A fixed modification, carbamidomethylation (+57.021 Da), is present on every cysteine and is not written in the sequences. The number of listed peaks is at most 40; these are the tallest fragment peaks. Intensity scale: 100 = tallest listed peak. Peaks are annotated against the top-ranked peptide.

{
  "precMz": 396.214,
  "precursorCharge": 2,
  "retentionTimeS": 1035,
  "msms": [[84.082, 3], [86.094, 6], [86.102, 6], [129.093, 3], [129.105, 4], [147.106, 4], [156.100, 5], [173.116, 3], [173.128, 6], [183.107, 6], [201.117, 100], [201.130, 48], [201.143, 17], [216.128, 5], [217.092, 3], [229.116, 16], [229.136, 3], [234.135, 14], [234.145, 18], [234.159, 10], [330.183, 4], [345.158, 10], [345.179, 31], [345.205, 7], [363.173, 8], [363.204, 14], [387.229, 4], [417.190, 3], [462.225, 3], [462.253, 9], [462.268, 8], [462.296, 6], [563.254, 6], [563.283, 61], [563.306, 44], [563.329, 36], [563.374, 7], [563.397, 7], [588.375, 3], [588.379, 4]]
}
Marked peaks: 147.106 (y1), 234.145 (y2), 363.173 (y3), 462.253 (y4), 563.306 (y5), 229.116 (b2), 216.128 (y2-H2O), 345.179 (y3-H2O), 330.183 (y6-NH3²⁺), 201.117 (a2), 417.190 (int. TVES), 84.082 (immonium K-NH3), 86.094 (immonium L/I)
Possible identities:
* DITVESK (prob. 99%)
Calculated monoisotopic mass: 790.4072 Da
Explained intensity: 45%
Cleavages seen: 5 of 6
Neutral mass: 790.413 Da
Residues whose order the peaks leave open: D1-I2

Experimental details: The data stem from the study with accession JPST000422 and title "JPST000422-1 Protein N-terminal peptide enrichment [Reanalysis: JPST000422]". The sample: run type: fraction series; organism: Homo sapiens; strain: HEK293T; material: cells; extract: TrypN digest, SCX salt gradient fractionation; fraction: SCX fraction 18. The peptides result from digestion with trypsin. MS used: Orbitrap Fusion Lumos.